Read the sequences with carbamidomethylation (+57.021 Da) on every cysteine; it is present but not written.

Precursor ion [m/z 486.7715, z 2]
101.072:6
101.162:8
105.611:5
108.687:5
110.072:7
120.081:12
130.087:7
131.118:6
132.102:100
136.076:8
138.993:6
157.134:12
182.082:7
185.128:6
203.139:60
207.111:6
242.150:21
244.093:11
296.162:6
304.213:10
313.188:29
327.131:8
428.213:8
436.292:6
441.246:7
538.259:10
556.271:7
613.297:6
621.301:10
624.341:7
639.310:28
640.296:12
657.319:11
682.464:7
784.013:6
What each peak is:
a1: 101.072
y1: 132.102
y2-H2O: 185.128
y2: 203.139
internal-LQ: 242.150
internal-QD: 244.093
b3-NH3: 296.162
b3: 313.188
internal-ALQD: 428.213
b4: 441.246
b5-H2O: 538.259
b5: 556.271
b6-H2O: 639.310
b6-NH3: 640.296
b6: 657.319
What it could be: {"QALQDTLAL": 0.98}
Modified residues: none | Bond coverage: 6 of 8 | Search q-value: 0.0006 | Protein match: Spectrin beta chain, non-erythrocytic 1 (SPTBN1, Q01082) | Position in protein: 843-851 | Taxon: Homo sapiens | Precursor neutral mass: 971.528 Da

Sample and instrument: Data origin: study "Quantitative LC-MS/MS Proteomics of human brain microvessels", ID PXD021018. The material is from Homo sapiens. Recorded for this sample: material: brain microvessels; extract: tryptic peptides (FASP). The digest was prepared with trypsin. Fragmentation by HCD; spectra measured on Q Exactive HF.